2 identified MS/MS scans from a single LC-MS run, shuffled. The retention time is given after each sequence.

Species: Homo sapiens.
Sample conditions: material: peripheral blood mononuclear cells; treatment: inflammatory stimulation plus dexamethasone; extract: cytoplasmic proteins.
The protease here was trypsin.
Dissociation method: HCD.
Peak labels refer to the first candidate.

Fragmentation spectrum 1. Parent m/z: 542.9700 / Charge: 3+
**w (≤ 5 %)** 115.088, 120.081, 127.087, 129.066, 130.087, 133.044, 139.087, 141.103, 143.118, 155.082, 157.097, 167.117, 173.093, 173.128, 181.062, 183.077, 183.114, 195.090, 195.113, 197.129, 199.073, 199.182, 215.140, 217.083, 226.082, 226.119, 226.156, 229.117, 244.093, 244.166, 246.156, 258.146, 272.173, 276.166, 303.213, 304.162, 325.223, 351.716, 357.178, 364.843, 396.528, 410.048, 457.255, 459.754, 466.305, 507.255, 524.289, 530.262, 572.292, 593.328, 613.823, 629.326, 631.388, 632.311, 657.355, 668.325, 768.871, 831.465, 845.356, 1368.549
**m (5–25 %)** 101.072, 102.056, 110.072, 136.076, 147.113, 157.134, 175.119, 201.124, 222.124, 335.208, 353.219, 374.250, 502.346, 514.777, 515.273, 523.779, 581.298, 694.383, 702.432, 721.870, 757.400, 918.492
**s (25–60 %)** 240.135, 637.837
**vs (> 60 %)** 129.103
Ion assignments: 101.072 (Imm-Q); 102.056 (Imm-E); 129.103 (y1-H2O); 130.087 (y1-NH3); 147.113 (y1); 199.073 (int SE-H2O); 201.124 (int LD-CO); 217.083 (int SE); 222.124 (b2-H2O); 229.117 (int LD); 240.135 (b2); 244.093 (int DQ); 258.146 (int EK); 303.213 (y2); 325.223 (a3); 335.208 (b3-H2O); 351.716 (y6^2); 353.219 (b3); 357.178 (int LDQ); 374.250 (y3); 459.754 (y8^2); 466.305 (b4); 502.346 (y4); 514.777 (y9-H2O^2); 515.273 (y9-NH3^2); 523.779 (y9^2); 572.292 (y10-H2O^2); 581.298 (y10^2); 629.326 (y11-NH3^2); 631.388 (y5); 637.837 (y11^2); 694.383 (y12^2); 702.432 (y6); 831.465 (y7); 918.492 (y8)
Candidates, best first:
  [Gln->pyro-Glu]-QKILDQSEAEKARK: fairly confident, 90%
RT (min): 6.8

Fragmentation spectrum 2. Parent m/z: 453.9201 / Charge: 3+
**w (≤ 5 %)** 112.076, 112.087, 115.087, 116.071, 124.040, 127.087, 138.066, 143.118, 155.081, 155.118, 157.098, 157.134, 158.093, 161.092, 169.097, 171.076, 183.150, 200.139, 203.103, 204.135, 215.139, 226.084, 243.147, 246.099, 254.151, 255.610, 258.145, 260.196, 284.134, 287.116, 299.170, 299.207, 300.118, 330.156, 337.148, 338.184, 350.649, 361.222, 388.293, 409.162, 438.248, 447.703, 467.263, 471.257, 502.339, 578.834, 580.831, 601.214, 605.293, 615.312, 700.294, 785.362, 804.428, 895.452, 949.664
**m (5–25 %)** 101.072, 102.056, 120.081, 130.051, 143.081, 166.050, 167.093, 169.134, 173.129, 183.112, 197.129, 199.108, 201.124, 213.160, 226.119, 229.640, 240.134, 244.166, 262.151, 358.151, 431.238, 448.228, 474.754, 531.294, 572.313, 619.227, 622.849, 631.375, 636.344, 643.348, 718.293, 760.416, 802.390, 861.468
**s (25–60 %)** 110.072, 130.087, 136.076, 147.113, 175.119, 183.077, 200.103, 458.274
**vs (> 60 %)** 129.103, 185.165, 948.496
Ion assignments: 101.072 (Imm-Q); 102.056 (Imm-E); 129.103 (y1-H2O); 130.087 (y1-NH3); 147.113 (y1); 183.077 (b2-NH3); 200.103 (b2); 260.196 (y2); 299.170 (b3); 388.293 (y3); 431.238 (y7^2); 474.754 (y8^2); 502.339 (y4); 531.294 (y9^2); 572.313 (y10-NH3^2); 580.831 (y10^2); 631.375 (y5); 636.344 (y11-NH3^2); 760.416 (y6); 861.468 (y7); 948.496 (y8)
Candidates, best first:
  AQVISTEENKIK: confident, 99%
RT (min): 10.0